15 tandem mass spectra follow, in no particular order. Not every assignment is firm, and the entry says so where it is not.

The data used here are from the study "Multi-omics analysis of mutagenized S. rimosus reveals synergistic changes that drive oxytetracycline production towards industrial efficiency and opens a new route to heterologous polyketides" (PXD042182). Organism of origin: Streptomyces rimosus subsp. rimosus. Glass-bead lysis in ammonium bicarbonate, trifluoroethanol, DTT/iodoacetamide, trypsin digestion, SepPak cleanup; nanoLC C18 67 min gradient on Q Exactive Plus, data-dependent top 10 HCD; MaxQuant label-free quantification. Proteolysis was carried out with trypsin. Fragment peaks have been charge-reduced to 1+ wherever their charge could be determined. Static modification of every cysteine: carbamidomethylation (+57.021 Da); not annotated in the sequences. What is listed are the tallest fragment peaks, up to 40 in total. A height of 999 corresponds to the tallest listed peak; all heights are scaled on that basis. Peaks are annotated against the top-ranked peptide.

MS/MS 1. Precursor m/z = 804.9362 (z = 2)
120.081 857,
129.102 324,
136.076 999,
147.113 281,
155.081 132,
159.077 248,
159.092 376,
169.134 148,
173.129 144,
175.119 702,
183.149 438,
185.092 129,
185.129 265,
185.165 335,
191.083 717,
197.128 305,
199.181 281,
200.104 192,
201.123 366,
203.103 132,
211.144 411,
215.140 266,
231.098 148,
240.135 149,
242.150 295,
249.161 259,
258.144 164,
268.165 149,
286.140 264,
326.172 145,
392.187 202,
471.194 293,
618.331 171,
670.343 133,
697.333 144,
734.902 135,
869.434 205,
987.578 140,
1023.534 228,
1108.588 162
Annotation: none
Suggested sequence: unknown
Observed mass: 1607.858 Da

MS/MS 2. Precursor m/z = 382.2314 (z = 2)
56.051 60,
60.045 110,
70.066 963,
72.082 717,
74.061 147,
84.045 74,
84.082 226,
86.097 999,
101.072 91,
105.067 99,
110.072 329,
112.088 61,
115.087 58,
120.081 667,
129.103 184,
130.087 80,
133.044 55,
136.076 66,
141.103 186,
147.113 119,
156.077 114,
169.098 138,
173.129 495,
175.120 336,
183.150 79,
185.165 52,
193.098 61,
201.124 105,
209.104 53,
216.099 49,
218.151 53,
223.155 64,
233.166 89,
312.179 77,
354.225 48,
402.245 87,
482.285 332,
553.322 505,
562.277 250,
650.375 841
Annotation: 175.120 -> y1, 312.179 -> y2, 482.285 -> y4, 553.322 -> y5, 650.375 -> y6, 183.150 -> a2, 141.103 -> int. PA-CO, 169.098 -> int. PA, 70.066 -> Imm-P, 86.097 -> Imm-L/I, 110.072 -> Imm-H, 112.088 -> Imm-R-NH3
Suggested sequence: LPAGLHR [0.85]
PTMs: none
Backbone bonds with an ion: 5 of 6
Observed mass: 762.448 Da

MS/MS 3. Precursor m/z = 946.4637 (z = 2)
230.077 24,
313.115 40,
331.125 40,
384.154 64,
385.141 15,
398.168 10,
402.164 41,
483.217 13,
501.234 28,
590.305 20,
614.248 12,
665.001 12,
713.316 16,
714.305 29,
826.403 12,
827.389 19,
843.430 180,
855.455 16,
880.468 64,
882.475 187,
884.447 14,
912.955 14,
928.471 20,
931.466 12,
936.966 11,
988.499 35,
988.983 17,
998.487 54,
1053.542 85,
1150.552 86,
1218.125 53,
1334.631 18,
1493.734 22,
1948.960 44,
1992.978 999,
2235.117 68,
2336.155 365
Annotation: none
Suggested sequence: no peptide assigned
Observed mass: 1890.913 Da

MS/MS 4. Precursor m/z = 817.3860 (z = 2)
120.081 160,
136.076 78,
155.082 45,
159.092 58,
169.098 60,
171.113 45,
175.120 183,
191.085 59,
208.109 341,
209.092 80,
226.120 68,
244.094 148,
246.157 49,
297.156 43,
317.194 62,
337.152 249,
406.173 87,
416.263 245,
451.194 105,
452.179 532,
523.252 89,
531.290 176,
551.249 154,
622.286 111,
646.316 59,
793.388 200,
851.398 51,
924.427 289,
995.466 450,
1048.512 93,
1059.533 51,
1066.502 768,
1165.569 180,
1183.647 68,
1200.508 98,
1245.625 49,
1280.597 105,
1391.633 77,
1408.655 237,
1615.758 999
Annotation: none
Suggested sequence: no confident match
Observed mass: 1632.757 Da

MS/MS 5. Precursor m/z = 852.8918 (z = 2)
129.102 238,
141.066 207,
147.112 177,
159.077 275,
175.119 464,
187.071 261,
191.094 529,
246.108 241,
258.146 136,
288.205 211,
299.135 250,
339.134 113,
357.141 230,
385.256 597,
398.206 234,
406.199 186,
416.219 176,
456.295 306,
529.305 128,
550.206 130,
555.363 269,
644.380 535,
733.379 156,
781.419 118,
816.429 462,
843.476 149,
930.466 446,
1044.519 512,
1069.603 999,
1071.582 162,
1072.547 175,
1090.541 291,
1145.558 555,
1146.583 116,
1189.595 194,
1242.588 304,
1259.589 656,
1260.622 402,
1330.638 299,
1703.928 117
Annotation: none
Suggested sequence: unknown
Observed mass: 1703.769 Da

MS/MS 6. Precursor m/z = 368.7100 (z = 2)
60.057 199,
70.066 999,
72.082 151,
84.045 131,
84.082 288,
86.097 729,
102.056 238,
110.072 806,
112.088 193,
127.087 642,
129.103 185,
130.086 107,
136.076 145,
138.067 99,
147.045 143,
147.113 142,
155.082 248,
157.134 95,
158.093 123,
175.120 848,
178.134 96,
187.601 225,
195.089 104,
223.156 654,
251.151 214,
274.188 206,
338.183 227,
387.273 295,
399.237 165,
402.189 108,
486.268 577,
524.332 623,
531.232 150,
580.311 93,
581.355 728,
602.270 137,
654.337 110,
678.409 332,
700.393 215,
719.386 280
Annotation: none
Suggested sequence: unidentified
Observed mass: 735.405 Da

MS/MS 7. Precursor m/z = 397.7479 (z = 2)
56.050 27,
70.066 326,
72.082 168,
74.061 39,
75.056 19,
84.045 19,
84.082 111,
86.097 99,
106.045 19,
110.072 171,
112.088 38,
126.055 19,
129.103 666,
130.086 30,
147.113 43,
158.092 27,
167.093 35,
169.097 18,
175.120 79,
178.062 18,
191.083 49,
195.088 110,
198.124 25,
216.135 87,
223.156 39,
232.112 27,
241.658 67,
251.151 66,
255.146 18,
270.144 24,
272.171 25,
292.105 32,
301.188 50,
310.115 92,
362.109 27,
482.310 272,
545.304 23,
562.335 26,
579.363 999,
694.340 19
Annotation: 175.120 -> y1, 272.171 -> y2, 482.310 -> y4, 241.658 -> y4^2+, 579.363 -> y5, 216.135 -> b2, 158.092 -> y1-NH3, 255.146 -> y2-NH3, 562.335 -> y5-NH3, 198.124 -> b2-H2O, 70.066 -> Imm-P, 84.082 -> Imm-K-NH3, 86.097 -> Imm-L/I, 112.088 -> Imm-R-NH3
Suggested sequence: SKPPLPR [0.50]
Observed mass: 793.481 Da

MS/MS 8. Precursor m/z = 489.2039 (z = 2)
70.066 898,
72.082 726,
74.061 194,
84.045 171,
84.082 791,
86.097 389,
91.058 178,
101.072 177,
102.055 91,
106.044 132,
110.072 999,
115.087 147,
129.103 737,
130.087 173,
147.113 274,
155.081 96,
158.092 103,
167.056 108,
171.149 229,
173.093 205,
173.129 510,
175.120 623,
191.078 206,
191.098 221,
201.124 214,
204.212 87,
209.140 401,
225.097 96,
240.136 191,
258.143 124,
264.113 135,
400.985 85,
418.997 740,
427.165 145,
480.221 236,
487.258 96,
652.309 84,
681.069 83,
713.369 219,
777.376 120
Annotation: none
Suggested sequence: no peptide assigned
Observed mass: 976.393 Da

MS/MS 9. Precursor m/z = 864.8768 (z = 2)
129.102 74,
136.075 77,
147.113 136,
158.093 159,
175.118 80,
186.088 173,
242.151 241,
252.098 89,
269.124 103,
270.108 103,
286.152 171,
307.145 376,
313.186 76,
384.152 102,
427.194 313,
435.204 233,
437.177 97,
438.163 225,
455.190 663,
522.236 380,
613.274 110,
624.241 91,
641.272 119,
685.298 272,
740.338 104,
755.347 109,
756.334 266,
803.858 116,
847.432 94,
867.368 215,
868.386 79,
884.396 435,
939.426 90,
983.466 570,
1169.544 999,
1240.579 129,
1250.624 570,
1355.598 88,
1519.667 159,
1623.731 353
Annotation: none
Suggested sequence: no peptide assigned
Observed mass: 1727.739 Da

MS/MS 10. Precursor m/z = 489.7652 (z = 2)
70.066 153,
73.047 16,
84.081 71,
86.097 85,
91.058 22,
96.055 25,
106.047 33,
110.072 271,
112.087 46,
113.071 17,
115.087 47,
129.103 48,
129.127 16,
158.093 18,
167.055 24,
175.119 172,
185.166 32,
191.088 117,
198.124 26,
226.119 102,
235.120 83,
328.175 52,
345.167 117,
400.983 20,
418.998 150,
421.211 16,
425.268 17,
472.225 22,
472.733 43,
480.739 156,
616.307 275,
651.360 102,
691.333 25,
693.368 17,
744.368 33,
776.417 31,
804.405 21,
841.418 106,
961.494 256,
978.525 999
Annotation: 175.119 -> y1, 425.268 -> y3, 651.360 -> y5, 328.175 -> b3, 691.333 -> b6, 804.405 -> b7, 158.093 -> y1-NH3, 776.417 -> a7, 978.525 -> p, 70.066 -> Imm-P, 86.097 -> Imm-L/I, 110.072 -> Imm-H, 112.087 -> Imm-R-NH3
Suggested sequence: NGRPEHIR [0.40]
Observed mass: 977.516 Da

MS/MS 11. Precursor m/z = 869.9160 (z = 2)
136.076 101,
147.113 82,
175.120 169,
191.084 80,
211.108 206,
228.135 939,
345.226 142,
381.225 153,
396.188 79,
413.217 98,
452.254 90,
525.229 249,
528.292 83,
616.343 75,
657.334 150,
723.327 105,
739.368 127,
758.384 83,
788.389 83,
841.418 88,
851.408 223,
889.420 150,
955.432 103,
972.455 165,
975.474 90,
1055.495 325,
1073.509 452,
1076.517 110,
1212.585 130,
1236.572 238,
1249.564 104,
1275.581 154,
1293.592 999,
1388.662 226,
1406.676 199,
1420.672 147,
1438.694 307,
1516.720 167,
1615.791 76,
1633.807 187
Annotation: none
Suggested sequence: none found
Observed mass: 1737.817 Da

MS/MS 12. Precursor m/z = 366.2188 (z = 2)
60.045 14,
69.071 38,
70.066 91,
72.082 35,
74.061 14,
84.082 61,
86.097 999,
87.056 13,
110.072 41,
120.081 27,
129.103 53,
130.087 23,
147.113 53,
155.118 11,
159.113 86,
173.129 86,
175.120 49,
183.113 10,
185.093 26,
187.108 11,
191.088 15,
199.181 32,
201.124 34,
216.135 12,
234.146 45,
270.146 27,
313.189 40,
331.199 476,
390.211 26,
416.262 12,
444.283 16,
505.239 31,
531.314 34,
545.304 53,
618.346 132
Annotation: 147.113 -> y1, 234.146 -> y2, 331.199 -> y3, 444.283 -> y4, 531.314 -> y5, 618.346 -> y6, 201.124 -> b2, 129.103 -> y1-H2O, 130.087 -> y1-NH3, 216.135 -> y2-H2O, 313.189 -> y3-H2O, 183.113 -> b2-H2O, 270.146 -> b3-H2O, 173.129 -> a2, 185.093 -> int. PS, 60.045 -> Imm-S, 70.066 -> Imm-P, 84.082 -> Imm-K-NH3, 86.097 -> Imm-L/I
Suggested sequence: ISSIPSK [0.99]
PTMs: none
Backbone bonds with an ion: 6 of 6
Observed mass: 730.423 Da

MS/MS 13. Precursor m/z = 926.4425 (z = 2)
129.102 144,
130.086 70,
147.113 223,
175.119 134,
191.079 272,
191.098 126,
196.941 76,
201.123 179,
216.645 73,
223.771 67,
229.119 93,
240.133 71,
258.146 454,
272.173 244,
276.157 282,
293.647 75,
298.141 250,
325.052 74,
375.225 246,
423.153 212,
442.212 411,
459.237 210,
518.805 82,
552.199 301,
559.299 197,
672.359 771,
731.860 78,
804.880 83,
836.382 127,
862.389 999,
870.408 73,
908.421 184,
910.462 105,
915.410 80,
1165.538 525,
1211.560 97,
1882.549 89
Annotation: none
Suggested sequence: no peptide assigned
Observed mass: 1850.870 Da

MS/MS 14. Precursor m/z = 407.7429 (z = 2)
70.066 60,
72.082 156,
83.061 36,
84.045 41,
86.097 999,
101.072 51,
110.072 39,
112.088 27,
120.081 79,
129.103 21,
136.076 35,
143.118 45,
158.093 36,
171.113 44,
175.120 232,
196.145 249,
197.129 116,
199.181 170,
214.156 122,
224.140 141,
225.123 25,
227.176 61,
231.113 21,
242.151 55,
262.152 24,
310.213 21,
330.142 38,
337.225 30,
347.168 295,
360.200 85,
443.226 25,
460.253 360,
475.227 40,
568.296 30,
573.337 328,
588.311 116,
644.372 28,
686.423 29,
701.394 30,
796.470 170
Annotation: 175.120 -> y1, 347.168 -> y3, 460.253 -> y4, 573.337 -> y5, 686.423 -> y6, 242.151 -> b2, 158.093 -> y1-NH3, 330.142 -> y3-NH3, 443.226 -> y4-NH3, 224.140 -> b2-H2O, 225.123 -> b2-NH3, 337.225 -> b3-H2O, 101.072 -> a1, 214.156 -> a2, 143.118 -> int. IG-CO, 171.113 -> int. IG, 199.181 -> int. LI-CO, 227.176 -> int. LI, 84.045 -> Imm-Q-NH3, 86.097 -> Imm-L/I, 112.088 -> Imm-R-NH3
Suggested sequence: QLIIGDR [0.90]
PTMs: none
Backbone bonds with an ion: 5 of 6
Observed mass: 813.471 Da

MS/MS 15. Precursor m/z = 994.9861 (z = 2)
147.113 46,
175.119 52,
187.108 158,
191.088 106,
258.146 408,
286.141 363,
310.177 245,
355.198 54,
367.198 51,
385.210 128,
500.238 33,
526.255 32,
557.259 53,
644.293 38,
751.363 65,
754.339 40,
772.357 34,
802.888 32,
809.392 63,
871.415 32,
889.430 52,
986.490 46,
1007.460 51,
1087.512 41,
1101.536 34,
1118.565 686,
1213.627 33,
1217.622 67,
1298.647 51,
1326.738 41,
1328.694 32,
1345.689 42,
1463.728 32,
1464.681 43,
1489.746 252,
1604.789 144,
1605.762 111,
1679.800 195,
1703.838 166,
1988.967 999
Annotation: none
Suggested sequence: no confident match
Observed mass: 1987.958 Da